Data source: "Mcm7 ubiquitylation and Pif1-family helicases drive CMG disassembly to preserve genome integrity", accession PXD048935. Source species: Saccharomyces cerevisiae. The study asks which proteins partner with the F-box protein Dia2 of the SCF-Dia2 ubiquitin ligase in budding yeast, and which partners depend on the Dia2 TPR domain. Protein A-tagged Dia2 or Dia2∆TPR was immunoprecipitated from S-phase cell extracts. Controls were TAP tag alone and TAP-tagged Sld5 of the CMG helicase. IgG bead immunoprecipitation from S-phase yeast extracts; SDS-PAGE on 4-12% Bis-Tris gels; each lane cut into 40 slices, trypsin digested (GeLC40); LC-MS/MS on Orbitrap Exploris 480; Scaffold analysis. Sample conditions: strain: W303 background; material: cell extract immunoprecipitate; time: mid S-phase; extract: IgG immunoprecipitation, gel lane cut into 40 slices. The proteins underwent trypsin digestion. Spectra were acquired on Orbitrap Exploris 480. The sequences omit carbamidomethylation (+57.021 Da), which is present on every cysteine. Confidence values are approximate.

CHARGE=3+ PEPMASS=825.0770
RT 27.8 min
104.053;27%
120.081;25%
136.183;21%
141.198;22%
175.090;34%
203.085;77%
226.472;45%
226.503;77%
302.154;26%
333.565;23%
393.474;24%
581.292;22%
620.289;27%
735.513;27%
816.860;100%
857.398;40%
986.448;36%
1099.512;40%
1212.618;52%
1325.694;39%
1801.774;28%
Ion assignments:
857.398 → y7
986.448 → y8
1099.512 → y9
1212.618 → y10
1325.694 → y11
203.085 → b2
302.154 → b3
175.090 → a2
104.053 → M immonium
120.081 → F immonium
First choice: MAVFGGDDLELILLELDDETHK
Probability correct: 0.90
Close rivals: nothing close
PTMs: none
Elemental formula: C109H173N25O38S
Monoisotopic mass: 2472.2094 Da
Mass error: -0.1 ppm
Share of listed intensity explained: 49%
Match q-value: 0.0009
Protein: DNA polymerase alpha-binding protein (CTF4, Q01454)
Position in protein: 108-129